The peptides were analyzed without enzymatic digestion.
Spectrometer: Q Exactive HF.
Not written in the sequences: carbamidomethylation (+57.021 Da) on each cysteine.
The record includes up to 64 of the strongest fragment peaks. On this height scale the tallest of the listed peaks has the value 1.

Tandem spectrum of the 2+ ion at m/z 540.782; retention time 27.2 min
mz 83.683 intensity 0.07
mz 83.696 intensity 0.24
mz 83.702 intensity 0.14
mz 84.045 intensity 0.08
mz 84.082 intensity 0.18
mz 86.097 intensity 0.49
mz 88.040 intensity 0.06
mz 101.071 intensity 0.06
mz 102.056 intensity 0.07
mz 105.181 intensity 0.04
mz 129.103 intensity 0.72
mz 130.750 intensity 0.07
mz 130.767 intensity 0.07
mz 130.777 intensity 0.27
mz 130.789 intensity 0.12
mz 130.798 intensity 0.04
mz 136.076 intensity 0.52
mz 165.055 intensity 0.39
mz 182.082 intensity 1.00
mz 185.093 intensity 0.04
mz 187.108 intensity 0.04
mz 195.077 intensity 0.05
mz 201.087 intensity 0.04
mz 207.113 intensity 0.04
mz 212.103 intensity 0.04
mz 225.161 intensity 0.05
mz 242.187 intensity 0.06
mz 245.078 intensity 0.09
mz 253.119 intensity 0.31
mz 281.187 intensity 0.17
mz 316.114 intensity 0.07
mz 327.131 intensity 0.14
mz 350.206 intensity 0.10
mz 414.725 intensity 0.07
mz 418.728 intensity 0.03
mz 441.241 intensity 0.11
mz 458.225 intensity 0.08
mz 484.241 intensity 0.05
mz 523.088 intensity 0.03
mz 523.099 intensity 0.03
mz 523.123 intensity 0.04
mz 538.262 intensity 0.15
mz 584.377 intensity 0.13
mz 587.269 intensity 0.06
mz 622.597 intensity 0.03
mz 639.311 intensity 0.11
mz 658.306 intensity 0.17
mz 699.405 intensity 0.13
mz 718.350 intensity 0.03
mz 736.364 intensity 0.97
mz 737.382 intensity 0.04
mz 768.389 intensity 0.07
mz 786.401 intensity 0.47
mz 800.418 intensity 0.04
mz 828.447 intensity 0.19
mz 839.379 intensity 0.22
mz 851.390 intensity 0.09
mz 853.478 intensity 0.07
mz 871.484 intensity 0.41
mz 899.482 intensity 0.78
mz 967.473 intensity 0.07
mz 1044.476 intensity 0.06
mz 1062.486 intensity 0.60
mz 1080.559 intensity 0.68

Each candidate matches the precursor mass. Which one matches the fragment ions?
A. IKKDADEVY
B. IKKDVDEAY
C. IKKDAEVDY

The answer is IKKDVDEAY, option B.

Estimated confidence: almost certain, 99%
Fragment ions: 182.08 y1 | 899.48 b8 | 1080.56 precursor | 136.08 imm Y | 86.10 imm L/I | 871.48 a8 | 253.12 y2 | 839.38 y7 | 828.45 b7 | 84.08 imm K-NH3 | 584.38 b5 | 699.41 b6 | 441.24 b8-H2O^2 | 350.21 b6^2 | 458.23 int. KDVD | 84.05 imm E-H2O | 967.47 y8 | 414.73 b7^2 | 102.06 imm E | 316.11 int. DEA | 242.19 b2 | 88.04 imm D | 484.24 y8^2 | 225.16 b2-NH3